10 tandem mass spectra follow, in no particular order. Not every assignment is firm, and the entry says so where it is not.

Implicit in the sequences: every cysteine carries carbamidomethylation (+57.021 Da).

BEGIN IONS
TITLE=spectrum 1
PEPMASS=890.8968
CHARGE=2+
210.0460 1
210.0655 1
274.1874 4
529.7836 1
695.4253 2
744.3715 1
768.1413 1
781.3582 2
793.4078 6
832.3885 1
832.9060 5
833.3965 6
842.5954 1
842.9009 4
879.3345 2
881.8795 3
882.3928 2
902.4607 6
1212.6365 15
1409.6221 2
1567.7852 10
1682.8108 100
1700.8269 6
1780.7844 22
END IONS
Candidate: DSQAS(+79.97)PGRPSSVEEVR (70%); or DS(+79.97)QASPGRPSSVEEVR (20%)
Protein's organism: Homo sapiens
Peak assignments (first sequence): 1780.7844 precursor+, 1212.6365 y11+, 1567.7852 y15-H3PO4+, 902.4607 y8+, 274.1874 y2+, 781.3582 b8-H3PO4+, 882.3928 precursor-NH3++, 1409.6221 b14-H3PO4+, 879.3345 b8+, 529.7836 y9++

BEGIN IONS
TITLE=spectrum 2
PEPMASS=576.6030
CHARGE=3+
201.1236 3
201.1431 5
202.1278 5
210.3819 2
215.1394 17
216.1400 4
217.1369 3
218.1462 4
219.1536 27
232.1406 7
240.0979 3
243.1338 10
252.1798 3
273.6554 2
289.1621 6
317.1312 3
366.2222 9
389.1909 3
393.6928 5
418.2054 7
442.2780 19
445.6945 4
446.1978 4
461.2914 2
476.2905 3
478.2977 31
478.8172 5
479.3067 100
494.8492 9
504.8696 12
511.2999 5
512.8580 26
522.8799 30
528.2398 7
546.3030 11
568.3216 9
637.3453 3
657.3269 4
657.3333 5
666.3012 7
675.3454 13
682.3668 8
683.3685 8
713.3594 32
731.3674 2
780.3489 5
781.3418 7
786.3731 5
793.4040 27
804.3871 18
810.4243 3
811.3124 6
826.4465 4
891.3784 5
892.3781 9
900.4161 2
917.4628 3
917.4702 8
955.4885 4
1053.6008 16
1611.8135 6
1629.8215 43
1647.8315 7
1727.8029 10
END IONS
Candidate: RLASTS(+79.97)DIEEKENR (40%); or RLAS(+79.97)TSDIEEKENR (25%); or RLAST(+79.97)SDIEEKENR (20%)
Protein's organism: Homo sapiens
Peak assignments (first sequence): 713.3594 b7-H3PO4+, 804.3871 y6+, 675.3454 y5+, 546.3030 y4+, 1727.8029 precursor+, 917.4702 y7+, 418.2054 y3+, 289.1621 y2+, 393.6928 y6-H2O++, 786.3731 y6-H2O+, 657.3333 y5-H2O+, 511.2999 b5-H2O+, 826.4465 b8-H3PO4+, 955.4885 b9-H3PO4+, 252.1798 b2-H2O+, 273.6554 y4++

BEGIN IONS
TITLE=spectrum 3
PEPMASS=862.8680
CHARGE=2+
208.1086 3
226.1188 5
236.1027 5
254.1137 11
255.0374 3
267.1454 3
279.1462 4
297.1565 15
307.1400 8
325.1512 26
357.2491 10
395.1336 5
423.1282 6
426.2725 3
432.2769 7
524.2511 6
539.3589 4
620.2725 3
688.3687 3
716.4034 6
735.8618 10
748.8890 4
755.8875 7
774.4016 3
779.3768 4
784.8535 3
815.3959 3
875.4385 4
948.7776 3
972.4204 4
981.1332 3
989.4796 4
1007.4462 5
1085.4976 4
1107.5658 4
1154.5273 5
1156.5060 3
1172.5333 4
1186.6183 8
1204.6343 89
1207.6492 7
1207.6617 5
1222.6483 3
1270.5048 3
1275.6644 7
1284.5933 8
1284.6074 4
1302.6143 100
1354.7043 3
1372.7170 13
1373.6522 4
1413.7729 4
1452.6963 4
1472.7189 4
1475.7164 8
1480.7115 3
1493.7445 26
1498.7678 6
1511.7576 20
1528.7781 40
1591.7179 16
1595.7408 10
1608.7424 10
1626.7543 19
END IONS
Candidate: S(+79.97)SPAPSENTHIS(+79.97)PLK (70%); or SS(+79.97)PAPSENTHIS(+79.97)PLK (30%)
Protein's organism: Homo sapiens
Peak assignments (first sequence): 1302.6143 y11+, 1204.6343 y11-H3PO4+, 325.1512 b4-H3PO4+, 1372.7170 y13-H3PO4+, 254.1137 b3-H3PO4+, 357.2491 y3+, 735.8618 y13++, 1284.5933 y11-H2O+, 1275.6644 y12-H3PO4+, 423.1282 b4+, 524.2511 y4+, 395.1336 a4+, 1452.6963 y13-H2O+, 779.3768 y14++, 1373.6522 y12+, 1107.5658 y10-H3PO4+, 875.4385 y7+, 989.4796 y8+, 539.3589 y5-H3PO4+, 426.2725 y4-H3PO4+, 774.4016 y6+, 1270.5048 b12-H3PO4+, 255.0374 b2+

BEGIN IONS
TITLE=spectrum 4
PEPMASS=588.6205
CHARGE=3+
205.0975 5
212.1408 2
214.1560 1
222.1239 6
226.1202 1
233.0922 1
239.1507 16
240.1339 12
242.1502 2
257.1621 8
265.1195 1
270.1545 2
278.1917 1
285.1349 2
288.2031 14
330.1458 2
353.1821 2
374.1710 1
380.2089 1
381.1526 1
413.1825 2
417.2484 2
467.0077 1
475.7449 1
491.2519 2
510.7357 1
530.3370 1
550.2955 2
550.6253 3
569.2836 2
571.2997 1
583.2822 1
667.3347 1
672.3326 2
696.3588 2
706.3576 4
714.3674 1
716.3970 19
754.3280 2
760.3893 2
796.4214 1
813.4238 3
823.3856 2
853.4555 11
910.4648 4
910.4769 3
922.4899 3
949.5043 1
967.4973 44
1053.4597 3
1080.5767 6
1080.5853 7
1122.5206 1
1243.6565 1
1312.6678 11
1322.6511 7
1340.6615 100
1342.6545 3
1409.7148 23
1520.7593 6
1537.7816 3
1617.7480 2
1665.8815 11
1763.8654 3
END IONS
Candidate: KQPS(+79.97)YIGGHEGLELR (99%)
Modified residues: phosphorylation on S4; Error: -0.4 ppm; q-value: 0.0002; Protein's organism: Homo sapiens
Peak assignments: 967.4973 y9+, 1409.7148 y13-H3PO4+, 716.3970 y6+, 239.1507 b2-H2O+, 288.2031 y2+, 240.1339 b2-NH3+, 1312.6678 y12-H3PO4+, 853.4555 y7+, 257.1621 b2+, 1080.5767 y10+, 1763.8654 precursor+, 910.4769 y8+, 1537.7816 y14-H3PO4+, 813.4238 b8-H3PO4+, 417.2484 y3+, 1617.7480 y14-H2O+, 530.3370 y4+, 381.1526 GGHE internal, 475.7449 b9-H3PO4++, 226.1202 QP internal, 1243.6565 y11+

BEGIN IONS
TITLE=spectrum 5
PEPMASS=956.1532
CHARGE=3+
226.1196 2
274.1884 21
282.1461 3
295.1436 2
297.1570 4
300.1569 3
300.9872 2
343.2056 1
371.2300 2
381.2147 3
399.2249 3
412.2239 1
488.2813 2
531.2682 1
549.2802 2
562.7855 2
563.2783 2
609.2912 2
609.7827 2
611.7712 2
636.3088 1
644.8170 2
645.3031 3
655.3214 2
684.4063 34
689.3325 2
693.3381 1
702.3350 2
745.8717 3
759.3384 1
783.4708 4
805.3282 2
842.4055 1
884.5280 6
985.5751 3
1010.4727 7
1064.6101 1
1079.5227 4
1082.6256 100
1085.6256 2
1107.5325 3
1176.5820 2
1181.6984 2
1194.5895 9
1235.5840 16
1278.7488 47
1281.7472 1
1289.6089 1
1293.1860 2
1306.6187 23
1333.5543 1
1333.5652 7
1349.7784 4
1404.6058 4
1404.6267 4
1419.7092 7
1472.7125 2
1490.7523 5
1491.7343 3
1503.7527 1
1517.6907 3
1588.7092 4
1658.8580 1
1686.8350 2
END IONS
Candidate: AIPTVNHSGTFS(+79.97)PQAPVPTTVPVVDVR (70%); or AIPTVNHS(+79.97)GTFSPQAPVPTTVPVVDVR (5%); or AIPTVNHSGT(+79.97)FSPQAPVPTTVPVVDVR (5%); or AIPT(+79.97)VNHSGTFSPQAPVPTTVPVVDVR (5%)
Protein's organism: Homo sapiens
Peak assignments (first sequence): 1082.6256 y10+, 1278.7488 y12+, 684.4063 y6+, 274.1884 y2+, 1194.5895 b12-H3PO4+, 1419.7092 b14-H3PO4+, 884.5280 y8+, 1490.7523 b15-H3PO4+, 1349.7784 y13+, 1588.7092 b15+, 783.4708 y7+, 297.1570 PQA internal, 985.5751 y9+, 745.8717 b15-H3PO4++, 282.1461 PTT-H2O internal, 399.2249 VPTT internal, 300.1569 PTT internal, 1517.6907 b14+, 226.1196 PQ internal, 1181.6984 y11+, 488.2813 y4+, 563.2783 b11++, 549.2802 PTVNH internal, 1686.8350 b17-H3PO4+, 636.3088 PTVNHS internal, 412.2239 PTVN internal, 759.3384 b14++, 1064.6101 y10-H2O+

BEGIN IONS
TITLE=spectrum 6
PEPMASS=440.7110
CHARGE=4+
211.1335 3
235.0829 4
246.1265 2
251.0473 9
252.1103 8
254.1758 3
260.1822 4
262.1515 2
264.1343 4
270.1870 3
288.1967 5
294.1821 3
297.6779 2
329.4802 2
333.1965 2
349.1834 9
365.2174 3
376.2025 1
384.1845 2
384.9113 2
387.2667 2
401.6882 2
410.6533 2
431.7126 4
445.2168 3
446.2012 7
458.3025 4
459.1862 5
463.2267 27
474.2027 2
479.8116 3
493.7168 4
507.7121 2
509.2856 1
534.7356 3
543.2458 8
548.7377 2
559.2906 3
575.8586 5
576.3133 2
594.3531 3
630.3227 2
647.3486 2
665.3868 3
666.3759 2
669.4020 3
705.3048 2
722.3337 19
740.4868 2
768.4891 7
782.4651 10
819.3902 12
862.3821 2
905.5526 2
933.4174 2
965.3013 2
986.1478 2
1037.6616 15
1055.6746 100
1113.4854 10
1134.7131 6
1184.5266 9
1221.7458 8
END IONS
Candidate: NHS(+79.97)GSRTPPVALNSSR (40%); or NHSGSRT(+79.97)PPVALNSSR (35%); or NHSGS(+79.97)RTPPVALNSSR (25%)
Protein's organism: Homo sapiens
Peak assignments (first sequence): 463.2267 y4+, 722.3337 b7-H3PO4+, 819.3902 b8-H3PO4+, 1113.4854 b10+, 1184.5266 b11+, 349.1834 y3+, 252.1103 b2+, 446.2012 y4-NH3+, 459.1862 b8++, 235.0829 b2-NH3+, 365.2174 PPVA internal, 445.2168 y4-H2O+, 294.1821 PPV internal, 576.3133 y5+, 262.1515 y2+, 647.3486 y6+, 548.7377 b10-NH3++, 630.3227 y6-NH3+, 507.7121 b9++

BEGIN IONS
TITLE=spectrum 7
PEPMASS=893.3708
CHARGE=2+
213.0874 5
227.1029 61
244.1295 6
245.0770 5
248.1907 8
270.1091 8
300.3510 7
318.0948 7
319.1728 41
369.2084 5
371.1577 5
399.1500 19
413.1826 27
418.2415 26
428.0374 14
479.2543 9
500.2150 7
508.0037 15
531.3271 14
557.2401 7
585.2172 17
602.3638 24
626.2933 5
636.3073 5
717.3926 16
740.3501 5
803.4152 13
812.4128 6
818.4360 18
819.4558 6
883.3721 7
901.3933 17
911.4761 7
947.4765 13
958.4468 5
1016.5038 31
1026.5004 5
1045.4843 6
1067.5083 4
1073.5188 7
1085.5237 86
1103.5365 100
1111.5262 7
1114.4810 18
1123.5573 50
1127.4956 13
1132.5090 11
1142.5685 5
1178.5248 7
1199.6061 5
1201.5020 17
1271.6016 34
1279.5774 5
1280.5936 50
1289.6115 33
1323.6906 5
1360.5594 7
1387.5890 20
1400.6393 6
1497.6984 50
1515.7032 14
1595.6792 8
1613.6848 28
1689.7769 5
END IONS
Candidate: GDPEWSS(+79.97)ETDALVGSR (99%)
Modified residues: phosphorylation on S7; Error: +0.9 ppm; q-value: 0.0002; Protein's organism: Homo sapiens
Peak assignments: 1103.5365 y11-H3PO4+, 227.1029 PE internal, 319.1728 y3+, 1289.6115 y12-H3PO4+, 1016.5038 y10-H3PO4+, 1613.6848 y14+, 413.1826 PEW internal, 418.2415 y4+, 602.3638 y6+, 1387.5890 y12+, 399.1500 b4+, 1114.4810 y10+, 818.4360 y8+, 1201.5020 y11+, 717.3926 y7+, 531.3271 y5+, 1515.7032 y14-H3PO4+, 947.4765 y9+, 270.1091 b3+, 1595.6792 y14-H2O+, 500.2150 PEWS internal, 244.1295 VGS internal, 371.1577 a4+, 213.0874 DP internal

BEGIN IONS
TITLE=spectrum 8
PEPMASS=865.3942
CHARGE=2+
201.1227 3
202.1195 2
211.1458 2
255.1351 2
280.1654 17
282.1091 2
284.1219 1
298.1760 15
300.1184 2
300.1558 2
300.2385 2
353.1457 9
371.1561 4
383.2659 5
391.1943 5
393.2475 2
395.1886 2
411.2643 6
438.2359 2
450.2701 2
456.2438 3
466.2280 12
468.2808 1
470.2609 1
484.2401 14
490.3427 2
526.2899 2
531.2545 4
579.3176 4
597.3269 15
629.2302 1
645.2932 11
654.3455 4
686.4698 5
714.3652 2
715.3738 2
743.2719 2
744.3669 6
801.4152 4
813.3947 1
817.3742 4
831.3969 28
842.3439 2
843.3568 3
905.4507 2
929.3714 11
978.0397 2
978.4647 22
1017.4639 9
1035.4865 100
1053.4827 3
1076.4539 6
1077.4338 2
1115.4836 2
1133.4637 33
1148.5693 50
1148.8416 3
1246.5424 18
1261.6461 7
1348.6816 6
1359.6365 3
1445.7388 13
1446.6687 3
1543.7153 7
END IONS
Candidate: ADPSLLGFSVNAS(+79.97)SER (95%); or ADPSLLGFSVNASS(+79.97)ER (5%)
Modified residues: phosphorylation on S13; Error: +1.1 ppm; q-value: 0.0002; Protein's organism: Homo sapiens
Peak assignments (first sequence): 1035.4865 y10-H3PO4+, 1148.5693 y11-H3PO4+, 1133.4637 y10+, 831.3969 y8-H3PO4+, 978.4647 y9-H3PO4+, 1246.5424 y11+, 280.1654 PSL-H2O internal, 597.3269 b6+, 298.1760 PSL internal, 484.2401 b5+, 1445.7388 y14-H3PO4+, 466.2280 b5-H2O+, 929.3714 y8+, 645.2932 y6-H3PO4+, 353.1457 b4-H2O+, 1261.6461 y12-H3PO4+, 1543.7153 y14+, 1348.6816 y13-H3PO4+, 1076.4539 y9+, 744.3669 y7-H3PO4+, 391.1943 y3+, 371.1561 b4+, 531.2545 y5-H3PO4+, 654.3455 b7+, 579.3176 b6-H2O+, 801.4152 b8+, 1359.6365 y12+, 201.1227 SL internal, 1446.6687 y13+, 456.2438 a5+, 743.2719 y6+, 842.3439 y7+, 282.1091 DPS-H2O internal, 300.1184 DPS internal, 468.2808 PSLLG internal, 284.1219 b3+, 629.2302 y5+

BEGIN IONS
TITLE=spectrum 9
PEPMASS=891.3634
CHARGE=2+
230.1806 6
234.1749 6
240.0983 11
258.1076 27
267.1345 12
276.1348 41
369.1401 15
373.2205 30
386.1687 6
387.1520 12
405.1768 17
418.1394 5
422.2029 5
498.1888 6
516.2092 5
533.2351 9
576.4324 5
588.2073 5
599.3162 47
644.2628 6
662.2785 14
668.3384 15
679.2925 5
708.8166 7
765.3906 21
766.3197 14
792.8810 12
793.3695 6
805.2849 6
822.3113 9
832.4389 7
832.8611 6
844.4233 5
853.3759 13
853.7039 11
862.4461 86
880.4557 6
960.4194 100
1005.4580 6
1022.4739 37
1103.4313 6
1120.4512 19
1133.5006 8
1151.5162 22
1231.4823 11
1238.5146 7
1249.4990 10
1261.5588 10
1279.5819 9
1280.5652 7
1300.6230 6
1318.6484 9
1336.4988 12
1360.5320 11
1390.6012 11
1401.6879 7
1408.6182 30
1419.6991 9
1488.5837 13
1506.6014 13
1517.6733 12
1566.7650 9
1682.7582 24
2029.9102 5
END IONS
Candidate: FQEQECPPS(+79.97)PEPTR (99%)
Modified residues: phosphorylation on S9; Error: -0.3 ppm; Protein's organism: Homo sapiens
Peak assignments: 960.4194 y8+, 862.4461 y8-H3PO4+, 599.3162 y5+, 276.1348 b2+, 1022.4739 y9-H3PO4+, 373.2205 y3+, 1408.6182 y12-H3PO4+, 258.1076 QE internal, 1151.5162 y10-H3PO4+, 765.3906 y7-H3PO4+, 1120.4512 y9+, 405.1768 b3+, 668.3384 y6-H3PO4+, 369.1401 EQE-H2O internal, 766.3197 y6+, 662.2785 b5+, 1488.5837 y12-H2O+, 1506.6014 y12+, 387.1520 EQE internal, 1231.4823 y10-H2O+, 1360.5320 y11-NH3+, 240.0983 QE-H2O internal, 1249.4990 y10+, 1279.5819 y11-H3PO4+, 533.2351 b4+, 822.3113 b6+, 1103.4313 y9-NH3+, 644.2628 b5-H2O+, 386.1687 QEQ internal, 805.2849 b6-NH3+, 516.2092 b4-NH3+, 588.2073 PPS(+79.97)PE internal, 418.1394 QEC internal

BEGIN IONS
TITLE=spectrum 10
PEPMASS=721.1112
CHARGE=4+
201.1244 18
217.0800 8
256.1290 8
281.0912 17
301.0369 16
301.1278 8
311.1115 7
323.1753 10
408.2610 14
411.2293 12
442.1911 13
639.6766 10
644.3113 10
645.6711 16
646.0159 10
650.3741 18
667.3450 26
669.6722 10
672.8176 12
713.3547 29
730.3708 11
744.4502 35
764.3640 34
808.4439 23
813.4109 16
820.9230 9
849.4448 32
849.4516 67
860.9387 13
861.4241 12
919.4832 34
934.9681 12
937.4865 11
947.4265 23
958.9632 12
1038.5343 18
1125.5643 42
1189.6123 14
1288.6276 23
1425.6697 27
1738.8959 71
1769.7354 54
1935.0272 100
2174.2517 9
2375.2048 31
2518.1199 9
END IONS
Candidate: LS(+79.97)PKPGTGEPVLSLHYSTEGTTTSTIK (95%); or LSPKPGT(+79.97)GEPVLSLHYSTEGTTTSTIK (5%)
Modified residues: phosphorylation on S2; Error: -0.0 ppm; Protein's organism: Homo sapiens
Peak assignments (first sequence): 1935.0272 y18+, 1738.8959 y16+, 1125.5643 y11+, 919.4832 y17++, 849.4448 b9-H3PO4+, 713.3547 y13++, 1425.6697 y13+, 1288.6276 y12+, 947.4265 b9+, 808.4439 y8+, 201.1244 LS internal, 650.3741 y6+, 1038.5343 y10+, 281.0912 b2+, 645.6711 y18+++, 813.4109 y15++, 408.2610 b4-H3PO4+, 860.9387 y16-H2O++, 442.1911 PGTGE internal, 861.4241 y16-NH3++, 937.4865 y9+, 301.1278 HY internal, 256.1290 PGT internal

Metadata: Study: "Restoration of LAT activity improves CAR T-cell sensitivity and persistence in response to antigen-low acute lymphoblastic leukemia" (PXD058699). Material from Homo sapiens was analysed. Enzyme used for proteolysis: trypsin. Acquisition instrument: Q Exactive HF-X. Fragments with a clear isotope pattern were recalculated as singly charged ions.